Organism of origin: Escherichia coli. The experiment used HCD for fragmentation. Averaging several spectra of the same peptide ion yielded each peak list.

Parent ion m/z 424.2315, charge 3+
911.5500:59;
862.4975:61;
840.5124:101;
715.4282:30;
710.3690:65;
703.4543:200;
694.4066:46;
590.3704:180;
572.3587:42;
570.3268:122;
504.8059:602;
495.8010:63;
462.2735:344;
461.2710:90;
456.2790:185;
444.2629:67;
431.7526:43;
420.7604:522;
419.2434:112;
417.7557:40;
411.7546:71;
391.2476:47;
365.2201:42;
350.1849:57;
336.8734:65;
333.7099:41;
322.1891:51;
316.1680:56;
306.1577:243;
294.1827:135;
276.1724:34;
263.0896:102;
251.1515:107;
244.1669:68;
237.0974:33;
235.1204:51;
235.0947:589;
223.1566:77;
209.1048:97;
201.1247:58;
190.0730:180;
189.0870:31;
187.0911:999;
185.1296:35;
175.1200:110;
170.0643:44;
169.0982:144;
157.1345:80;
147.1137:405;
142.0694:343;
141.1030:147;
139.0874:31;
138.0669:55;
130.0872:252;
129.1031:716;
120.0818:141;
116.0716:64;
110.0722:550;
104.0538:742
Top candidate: MMPAHIKPAFK
Chance of being right: 99%
Also possible: -
Molecular formula: C59H95N15O12S2 | Share of listed intensity explained: 71% | Bond coverage: 10 of 10 | From protein: Replicative helicase loader DnaC (dnaC, P0AEF0) | Residues: 14-24
Peak assignments: 147.1137 y1 | 294.1827 y2 | 365.2201 y3 | 462.2735 y4 | 590.3704 y5 | 703.4543 y6 | 840.5124 y7 | 420.7604 y7²⁺ | 911.5500 y8 | 456.2790 y8²⁺ | 504.8059 y9²⁺ | 336.8734 y9³⁺ | 570.3268 y10²⁺ | 263.0896 b2 | 129.1031 y1-H2O | 130.0872 y1-NH3 | 276.1724 y2-H2O | 444.2629 y4-H2O | 235.0947 a2 | 141.1030 int PA-CO | 169.0982 int PA | 209.1048 int AH | 223.1566 int HI-CO | 251.1515 int HI | 306.1577 int PAH | 316.1680 int PAF | 322.1891 int AHI | 419.2434 int PAHI | 104.0538 immonium M | 110.0722 immonium H | 120.0818 immonium F